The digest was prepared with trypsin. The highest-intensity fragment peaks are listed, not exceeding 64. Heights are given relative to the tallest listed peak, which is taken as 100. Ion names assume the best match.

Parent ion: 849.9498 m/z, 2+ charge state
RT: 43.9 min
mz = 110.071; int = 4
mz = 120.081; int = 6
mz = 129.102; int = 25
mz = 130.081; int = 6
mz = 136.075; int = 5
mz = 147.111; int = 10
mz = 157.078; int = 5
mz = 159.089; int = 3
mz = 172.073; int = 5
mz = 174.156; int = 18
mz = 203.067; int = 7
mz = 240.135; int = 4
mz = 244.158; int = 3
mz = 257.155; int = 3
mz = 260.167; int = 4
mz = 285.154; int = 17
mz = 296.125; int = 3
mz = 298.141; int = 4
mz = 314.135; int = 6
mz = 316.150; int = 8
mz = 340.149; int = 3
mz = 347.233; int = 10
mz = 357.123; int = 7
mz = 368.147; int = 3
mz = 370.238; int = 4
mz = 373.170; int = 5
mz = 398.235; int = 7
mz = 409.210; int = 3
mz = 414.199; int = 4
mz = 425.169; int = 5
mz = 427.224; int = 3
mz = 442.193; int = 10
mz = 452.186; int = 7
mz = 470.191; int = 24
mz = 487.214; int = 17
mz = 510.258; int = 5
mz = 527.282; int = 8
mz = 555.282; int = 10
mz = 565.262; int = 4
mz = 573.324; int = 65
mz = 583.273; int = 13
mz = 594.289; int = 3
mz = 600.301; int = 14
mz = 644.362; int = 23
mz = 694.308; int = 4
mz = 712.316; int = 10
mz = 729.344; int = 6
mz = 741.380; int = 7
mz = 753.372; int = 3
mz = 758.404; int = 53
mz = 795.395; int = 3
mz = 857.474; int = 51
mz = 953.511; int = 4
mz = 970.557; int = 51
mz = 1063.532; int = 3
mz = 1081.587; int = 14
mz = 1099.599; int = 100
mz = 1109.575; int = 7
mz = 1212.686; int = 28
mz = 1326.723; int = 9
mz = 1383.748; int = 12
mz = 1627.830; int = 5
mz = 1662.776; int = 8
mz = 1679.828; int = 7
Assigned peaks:
147.111  y1 +K
347.233  y3 +SI
573.324  y5 +PE
644.362  y6 +A
758.404  y7 +N
857.474  y8 +V
970.557  y9 +L
1099.599  y10 +E
1212.686  y11 +I
1326.723  y12 +N
1383.748  y13 +G
203.067  b2 +SD
316.150  b3 +L
373.170  b4 +G
487.214  b5 +N
600.301  b6 +I
729.344  b7 +E
129.102  y1-H2O
741.380  y7-NH3
1081.587  y10-H2O
298.141  b3-H2O
470.191  b5-NH3
583.273  b6-NH3
712.316  b7-NH3
172.073  internal GN
285.154  internal LGN
296.125  internal PES-H2O
314.135  internal PES
414.199  internal GNIE
Call: SDLGNIELVNAPESIK - 99%
Mods: none | Calculated monoisotopic mass: 1697.8836 Da | Error: +0.9 ppm | Share of listed intensity explained: 76% | Backbone bonds with an ion: 12 of 15 | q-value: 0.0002 | Neutral mass: 1697.885 Da